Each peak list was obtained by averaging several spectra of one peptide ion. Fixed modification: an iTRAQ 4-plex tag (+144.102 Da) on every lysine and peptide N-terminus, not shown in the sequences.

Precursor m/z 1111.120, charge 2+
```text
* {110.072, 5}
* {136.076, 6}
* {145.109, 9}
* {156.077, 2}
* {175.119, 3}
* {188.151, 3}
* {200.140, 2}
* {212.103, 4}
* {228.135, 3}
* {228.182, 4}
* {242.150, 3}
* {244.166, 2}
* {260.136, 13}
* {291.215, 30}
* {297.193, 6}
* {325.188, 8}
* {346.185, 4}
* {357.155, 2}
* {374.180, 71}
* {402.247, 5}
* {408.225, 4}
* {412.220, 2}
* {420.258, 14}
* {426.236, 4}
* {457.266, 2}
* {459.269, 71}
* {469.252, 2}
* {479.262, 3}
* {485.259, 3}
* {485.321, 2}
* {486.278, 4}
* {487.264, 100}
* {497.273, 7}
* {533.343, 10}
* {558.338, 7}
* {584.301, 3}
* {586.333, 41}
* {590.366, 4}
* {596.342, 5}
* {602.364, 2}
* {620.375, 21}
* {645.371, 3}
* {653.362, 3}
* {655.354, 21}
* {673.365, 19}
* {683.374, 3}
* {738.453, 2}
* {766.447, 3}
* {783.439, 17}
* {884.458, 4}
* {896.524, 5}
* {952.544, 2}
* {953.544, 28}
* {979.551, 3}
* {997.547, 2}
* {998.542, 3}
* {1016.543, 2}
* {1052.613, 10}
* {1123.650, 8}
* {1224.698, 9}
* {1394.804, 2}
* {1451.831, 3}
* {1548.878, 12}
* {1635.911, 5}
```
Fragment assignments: 136.076 Y immonium | 145.109 intact tag | 200.140 int. NI-CO | 212.103 int. PGG | 228.135 int. NI | 260.136 b(1) | 291.215 y(1) | 325.188 int. PGGI | 346.185 a(2) | 357.155 b(2)-NH3 | 374.180 b(2) | 402.247 y(2)-H2O | 420.258 y(2) | 426.236 int. PGGIT | 459.269 a(3) | 469.252 b(3)-H2O | 487.264 b(3) | 497.273 int. PGGITA | 533.343 y(3) | 558.338 a(4) | 586.333 b(4) | 602.364 y(4)-H2O | 620.375 y(4) | 645.371 a(5) | 655.354 b(5)-H2O | 673.365 b(5) | 783.439 y(5) | 884.458 b(8) | 896.524 y(6) | 953.544 y(7) | 997.547 b(9) | 1052.613 y(8) | 1123.650 y(9) | 1224.698 y(10) | 1394.804 y(12) | 1451.831 y(13) | 1548.878 y(14) | 1635.911 y(15)
Best match: DNIVSPGGITAVGLYSLEK 0.99
Modifications: only the fixed ones
Molecular formula: C94[13C]6H165N23[15N]2O31
Calculated mass: 2220.2245 Da
Intensity explained: 88%
Cleavages seen: 18 of 18

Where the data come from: Sample: Plasmodium falciparum. Fragmentation method: HCD.